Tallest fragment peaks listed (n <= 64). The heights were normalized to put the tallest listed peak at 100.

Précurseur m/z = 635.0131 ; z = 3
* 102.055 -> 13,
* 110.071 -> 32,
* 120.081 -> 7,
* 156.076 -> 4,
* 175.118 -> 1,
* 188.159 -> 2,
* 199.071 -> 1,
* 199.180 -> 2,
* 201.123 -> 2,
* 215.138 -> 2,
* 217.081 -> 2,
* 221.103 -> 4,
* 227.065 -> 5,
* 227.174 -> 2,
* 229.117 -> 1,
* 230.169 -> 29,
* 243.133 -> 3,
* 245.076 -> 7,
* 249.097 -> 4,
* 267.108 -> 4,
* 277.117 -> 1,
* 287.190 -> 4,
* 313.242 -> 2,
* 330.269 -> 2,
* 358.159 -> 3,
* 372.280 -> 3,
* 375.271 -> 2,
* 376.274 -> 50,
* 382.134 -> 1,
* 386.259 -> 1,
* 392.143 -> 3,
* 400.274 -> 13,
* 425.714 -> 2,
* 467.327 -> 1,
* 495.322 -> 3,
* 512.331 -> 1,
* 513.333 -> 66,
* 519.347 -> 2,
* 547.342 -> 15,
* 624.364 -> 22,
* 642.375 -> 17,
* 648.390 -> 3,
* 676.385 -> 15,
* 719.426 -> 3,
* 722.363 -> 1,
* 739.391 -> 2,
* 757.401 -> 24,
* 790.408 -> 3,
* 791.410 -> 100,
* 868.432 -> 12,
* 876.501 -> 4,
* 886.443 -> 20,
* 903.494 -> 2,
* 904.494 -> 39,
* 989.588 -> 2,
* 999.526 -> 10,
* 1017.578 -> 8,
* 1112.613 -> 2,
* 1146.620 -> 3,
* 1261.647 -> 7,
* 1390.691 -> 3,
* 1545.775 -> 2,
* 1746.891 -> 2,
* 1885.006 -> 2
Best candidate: (+229.16)-GLFEDLLEDEHK(+229.16)
Posterior probability: 99%
Modifications: a TMT 6/10/11-plex tag on the N-terminus and a TMT 6/10/11-plex tag on K12
Chemical formula: C80[13C]8H137N17[15N]2O27
Theoretical neutral mass: 1902.0140 Da
Cleavages seen: 11 of 11
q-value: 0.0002
From protein: Amine oxidase (NEMVEDRAFT_v1g230529, A7SMM6)
Stretches of unproven order: none
Interpreted peaks: {"376.274": "y1", "513.333": "y2", "642.375": "y3", "757.401": "y4", "886.443": "y5", "999.526": "y6", "1112.613": "y7", "287.190": "b1", "400.274": "b2", "547.342": "b3", "676.385": "b4", "791.410": "b5", "904.494": "b6", "1017.578": "b7", "1146.620": "b8", "1261.647": "b9", "1390.691": "b10", "495.322": "y2-H2O", "624.364": "y3-H2O", "739.391": "y4-H2O", "868.432": "y5-H2O", "372.280": "a2", "519.347": "a3", "648.390": "a4", "876.501": "a6", "989.588": "a7", "199.180": "int. LL-CO", "201.123": "int. DL-CO", "215.138": "int. LE-CO", "217.081": "int. ED-CO", "227.065": "int. ED-H2O", "227.174": "int. LL", "229.117": "int. DL", "243.133": "int. LE", "245.076": "int. ED", "249.097": "int. EH-H2O", "267.108": "int. EH", "277.117": "int. FE", "358.159": "int. EDL", "382.134": "int. DEH", "392.143": "int. FED", "102.055": "imm. E", "110.071": "imm. H", "120.081": "imm. F", "230.169": "cleaved tag"}

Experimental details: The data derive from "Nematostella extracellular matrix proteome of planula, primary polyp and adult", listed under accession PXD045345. The sample was taken from Nematostella vectensis. Conditions of this sample: material: decellularized mesoglea (extracellular matrix). Digestion was done with trypsin. The instrument in this experiment was Q Exactive.